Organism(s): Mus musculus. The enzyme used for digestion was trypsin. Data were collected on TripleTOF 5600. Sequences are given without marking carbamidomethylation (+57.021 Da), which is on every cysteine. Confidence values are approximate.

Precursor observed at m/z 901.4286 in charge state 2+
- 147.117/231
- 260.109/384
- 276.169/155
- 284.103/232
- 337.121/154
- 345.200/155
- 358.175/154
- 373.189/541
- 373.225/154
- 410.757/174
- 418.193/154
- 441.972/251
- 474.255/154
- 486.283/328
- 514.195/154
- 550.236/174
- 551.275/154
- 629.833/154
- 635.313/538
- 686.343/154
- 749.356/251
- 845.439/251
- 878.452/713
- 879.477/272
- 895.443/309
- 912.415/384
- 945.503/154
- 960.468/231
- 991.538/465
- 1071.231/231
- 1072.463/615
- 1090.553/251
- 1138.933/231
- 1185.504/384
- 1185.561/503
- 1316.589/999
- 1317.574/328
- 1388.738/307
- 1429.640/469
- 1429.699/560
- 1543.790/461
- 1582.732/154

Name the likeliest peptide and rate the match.
MQLIMLCYNPDFTR
Confidence in the match: 0.95

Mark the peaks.
260.109 (b2), 276.169 (y2), 345.200 (a3), 373.189 (b3), 486.283 (b4), 635.313 (y5), 749.356 (y6), 912.415 (y7), 1072.463 (y8), 1316.589 (y10), 1429.640 (y11)

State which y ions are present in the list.
y2, y5, y6, y7, y8, y10 and y11.

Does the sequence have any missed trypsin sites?
It has none.